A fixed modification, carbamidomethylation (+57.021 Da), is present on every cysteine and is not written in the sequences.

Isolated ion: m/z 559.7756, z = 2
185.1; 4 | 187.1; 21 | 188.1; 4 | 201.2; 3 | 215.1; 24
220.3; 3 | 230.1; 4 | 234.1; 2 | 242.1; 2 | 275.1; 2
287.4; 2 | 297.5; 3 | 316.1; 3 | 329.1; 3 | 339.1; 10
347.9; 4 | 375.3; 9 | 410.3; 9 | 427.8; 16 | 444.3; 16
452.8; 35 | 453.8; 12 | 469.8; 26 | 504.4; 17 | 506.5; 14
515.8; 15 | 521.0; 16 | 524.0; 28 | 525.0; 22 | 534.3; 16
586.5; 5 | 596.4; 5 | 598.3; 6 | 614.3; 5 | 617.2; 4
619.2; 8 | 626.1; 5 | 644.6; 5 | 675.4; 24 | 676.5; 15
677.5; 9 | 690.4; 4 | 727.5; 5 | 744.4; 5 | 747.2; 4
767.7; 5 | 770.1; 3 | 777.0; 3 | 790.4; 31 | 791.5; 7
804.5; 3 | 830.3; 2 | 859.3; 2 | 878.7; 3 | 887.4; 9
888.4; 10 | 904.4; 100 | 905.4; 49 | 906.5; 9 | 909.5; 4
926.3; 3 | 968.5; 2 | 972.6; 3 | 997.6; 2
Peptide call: TLNDGNESLR (high)
Modified residues: none
Molecular formula: C44H75N15O19
Intensity explained: 51%
Precursor neutral mass: 1117.537 Da
Fragment annotation: 375.3 -> y3; 504.4 -> y4; 675.4 -> y6; 790.4 -> y7; 904.4 -> y8; 452.8 -> y8^2+; 215.1 -> b2; 329.1 -> b3; 444.3 -> b4; 744.4 -> b7; 887.4 -> y8-NH3; 598.3 -> b6-NH3; 187.1 -> a2; 791.5 -> y7 isotope; 905.4 -> y8 isotope

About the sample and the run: Organism(s): Arabidopsis thaliana. Protease used: trypsin. Source instrument: LTQ Orbitrap Velos. MS2 resolution: low (0.5 m/z tolerance).